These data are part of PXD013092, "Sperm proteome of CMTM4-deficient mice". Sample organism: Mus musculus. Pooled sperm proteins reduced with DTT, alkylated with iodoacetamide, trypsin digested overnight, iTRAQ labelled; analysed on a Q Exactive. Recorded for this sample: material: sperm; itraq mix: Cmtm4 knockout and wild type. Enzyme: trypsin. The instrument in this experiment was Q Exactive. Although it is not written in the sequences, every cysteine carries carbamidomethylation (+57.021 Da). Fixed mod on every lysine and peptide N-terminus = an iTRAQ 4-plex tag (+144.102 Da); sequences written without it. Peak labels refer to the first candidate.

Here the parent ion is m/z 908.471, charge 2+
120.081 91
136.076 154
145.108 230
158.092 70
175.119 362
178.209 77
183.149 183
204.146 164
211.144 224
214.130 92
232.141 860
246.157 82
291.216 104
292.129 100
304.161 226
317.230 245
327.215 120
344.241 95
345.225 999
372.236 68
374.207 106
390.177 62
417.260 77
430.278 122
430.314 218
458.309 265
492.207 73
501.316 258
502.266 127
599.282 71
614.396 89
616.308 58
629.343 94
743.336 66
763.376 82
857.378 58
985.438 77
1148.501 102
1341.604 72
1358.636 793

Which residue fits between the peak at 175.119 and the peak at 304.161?
The difference is 129.042, which corresponds to glutamate (E), residue mass 129.043.

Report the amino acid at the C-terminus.
Arginine, written R.

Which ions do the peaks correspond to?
{"175.119": "y1 +R", "304.161": "y2 +E", "743.336": "y5 +FYE", "857.378": "y6 +N", "985.438": "y7 +Q", "1148.501": "y8 +Y", "1358.636": "y10 +PL", "232.141": "b1 +S", "345.225": "b2 +L", "458.309": "b3 +I", "158.092": "y1-NH3", "1341.604": "y10-NH3", "327.215": "b2-H2O", "204.146": "a1", "317.230": "a2", "430.314": "a3", "183.149": "IP-CO internal", "211.144": "IP internal", "292.129": "YQ internal", "374.207": "PLY internal", "390.177": "QNF internal", "502.266": "PLYQ internal", "616.308": "PLYQN internal", "763.376": "PLYQNF internal", "120.081": "immonium F", "136.076": "immonium Y", "145.108": "whole tag"}

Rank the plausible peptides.
1. SLIPLYQNFYEER (99%)

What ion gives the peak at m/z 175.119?
It is y1 at m/z 175.119: the last residue (R), charge 1+.

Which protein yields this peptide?
Ral GTPase-activating protein subunit alpha-1 (Ralgapa1, Q6GYP7), residues 1984 to 1996.

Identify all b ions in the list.
b1, b2 and b3.

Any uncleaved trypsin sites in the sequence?
None were missed.